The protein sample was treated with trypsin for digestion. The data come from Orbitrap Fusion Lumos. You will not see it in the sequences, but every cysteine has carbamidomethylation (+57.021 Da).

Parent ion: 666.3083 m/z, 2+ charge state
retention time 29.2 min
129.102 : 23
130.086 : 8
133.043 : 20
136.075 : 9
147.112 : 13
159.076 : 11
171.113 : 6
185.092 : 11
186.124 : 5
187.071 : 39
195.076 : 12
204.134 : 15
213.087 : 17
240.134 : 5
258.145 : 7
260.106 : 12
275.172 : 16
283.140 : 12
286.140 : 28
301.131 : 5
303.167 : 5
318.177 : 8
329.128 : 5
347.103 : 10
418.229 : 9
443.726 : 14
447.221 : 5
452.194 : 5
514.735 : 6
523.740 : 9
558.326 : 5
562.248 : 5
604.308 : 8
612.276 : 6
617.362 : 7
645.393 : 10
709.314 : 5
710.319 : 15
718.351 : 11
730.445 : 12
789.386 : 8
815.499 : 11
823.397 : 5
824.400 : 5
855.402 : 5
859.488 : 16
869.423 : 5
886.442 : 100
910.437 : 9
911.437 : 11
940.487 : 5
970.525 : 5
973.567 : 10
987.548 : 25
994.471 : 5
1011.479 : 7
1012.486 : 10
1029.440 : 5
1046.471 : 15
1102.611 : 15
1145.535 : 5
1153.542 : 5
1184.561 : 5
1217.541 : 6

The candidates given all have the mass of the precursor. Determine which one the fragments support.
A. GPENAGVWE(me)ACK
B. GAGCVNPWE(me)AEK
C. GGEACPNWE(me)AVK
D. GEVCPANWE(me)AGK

Final answer: D, GEVCPANWE(me)AGK.

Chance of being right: 90%
Peaks accounted for:
886.442,y8
187.071,b2
286.140,b3
129.102,y1-H2O
133.043,immonium C(cam)
275.172,y3
1046.471,y9
204.134,y2
443.726,y8++
147.112,y1
283.140,internal PAN
260.106,internal VC
159.076,a2
718.351,y6
418.229,y4
523.740,y9++
604.308,y5
789.386,y7
130.086,y1-NH3
258.145,a3
514.735,y9-H2O++
612.276,internal PANWE(me)
1145.535,y10
186.124,y2-H2O
1029.440,y9-NH3
329.128,internal CPA
301.131,internal NW